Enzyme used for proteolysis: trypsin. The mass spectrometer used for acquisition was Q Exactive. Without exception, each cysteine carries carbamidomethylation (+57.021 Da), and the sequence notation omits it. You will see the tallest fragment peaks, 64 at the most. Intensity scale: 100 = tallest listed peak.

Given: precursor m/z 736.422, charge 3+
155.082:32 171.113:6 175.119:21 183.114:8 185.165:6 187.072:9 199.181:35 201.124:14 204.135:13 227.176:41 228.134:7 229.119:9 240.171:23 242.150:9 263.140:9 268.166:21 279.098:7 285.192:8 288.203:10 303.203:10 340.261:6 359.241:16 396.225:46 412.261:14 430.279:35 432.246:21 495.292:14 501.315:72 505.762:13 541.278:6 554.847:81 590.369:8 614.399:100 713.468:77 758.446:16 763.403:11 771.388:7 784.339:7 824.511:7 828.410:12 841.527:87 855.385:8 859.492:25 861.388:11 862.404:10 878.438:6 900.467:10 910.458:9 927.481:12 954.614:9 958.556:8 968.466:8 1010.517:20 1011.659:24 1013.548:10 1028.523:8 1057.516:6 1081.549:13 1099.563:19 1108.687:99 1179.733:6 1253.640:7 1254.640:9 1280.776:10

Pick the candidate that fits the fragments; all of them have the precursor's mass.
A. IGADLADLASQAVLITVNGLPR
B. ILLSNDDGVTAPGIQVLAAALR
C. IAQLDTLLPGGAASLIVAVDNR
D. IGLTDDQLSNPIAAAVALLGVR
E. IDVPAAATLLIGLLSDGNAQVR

B (ILLSNDDGVTAPGIQVLAAALR).

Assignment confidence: 99%
What each peak is: 155.08 -> internal PG, 171.11 -> internal GI, 175.12 -> y1, 183.11 -> internal LS-H2O, 199.18 -> a2, 201.12 -> internal LS, 227.18 -> b2, 228.13 -> internal QV, 242.15 -> internal IQ, 268.17 -> internal PGI, 288.20 -> y2, 340.26 -> b3, 359.24 -> y3, 396.23 -> internal PGIQ, 412.26 -> y4-H2O, 430.28 -> y4, 495.29 -> internal PGIQV, 501.32 -> y5, 554.85 -> y11²⁺, 590.37 -> y12²⁺, 614.40 -> y6, 713.47 -> y7, 771.39 -> b7, 828.41 -> b8, 841.53 -> y8, 910.46 -> b9-NH3, 927.48 -> b9, 954.61 -> y9, 1010.52 -> b10-H2O, 1028.52 -> b10, 1081.55 -> b11-H2O, 1099.56 -> b11, 1108.69 -> y11, 1179.73 -> y12, 1253.64 -> b13, 1254.64 -> b13 M+1, 1280.78 -> y13